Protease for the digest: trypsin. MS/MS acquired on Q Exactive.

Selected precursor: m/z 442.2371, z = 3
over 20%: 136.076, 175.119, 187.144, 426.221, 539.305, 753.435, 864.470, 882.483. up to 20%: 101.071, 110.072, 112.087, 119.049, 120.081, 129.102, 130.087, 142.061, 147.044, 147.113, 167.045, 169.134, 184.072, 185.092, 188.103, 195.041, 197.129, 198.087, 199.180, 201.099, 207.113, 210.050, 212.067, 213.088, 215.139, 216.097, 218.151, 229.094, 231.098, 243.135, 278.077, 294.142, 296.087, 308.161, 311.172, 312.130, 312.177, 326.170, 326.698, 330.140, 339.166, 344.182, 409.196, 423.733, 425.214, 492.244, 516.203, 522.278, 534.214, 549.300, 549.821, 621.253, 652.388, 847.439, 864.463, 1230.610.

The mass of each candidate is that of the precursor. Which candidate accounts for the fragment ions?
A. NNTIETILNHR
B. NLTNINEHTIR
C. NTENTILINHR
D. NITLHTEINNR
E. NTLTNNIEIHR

Pick A, NNTIETILNHR.

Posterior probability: 0.99
Peak annotations: {"y1+ +R": 175.119, "y2+ +H": 312.177, "y3+ +N": 426.221, "y4+ +L": 539.305, "y5+ +I": 652.388, "y5++": 326.698, "y6+ +T": 753.435, "y7+ +E": 882.483, "b2+ +NN": 229.094, "b3+ +T": 330.140, "y3-NH3+": 409.196, "y4-NH3+": 522.278, "y7-H2O+": 864.470, "b2-NH3+": 212.067, "b3-H2O+": 312.130, "b4-H2O+": 425.214, "a2+": 201.099, "int(TI-CO)": 187.144, "int(NT-CO)": 188.103, "int(TI-H2O)": 197.129, "int(NT-H2O)": 198.087, "int(ET-H2O)": 213.088, "int(TI)": 215.139, "int(NT)": 216.097, "int(ET)": 231.098, "int(IE)": 243.135, "int(TIE-H2O)": 326.170, "int(TIE)": 344.182, "imm(H)": 110.072, "imm(R-NH3)": 112.087}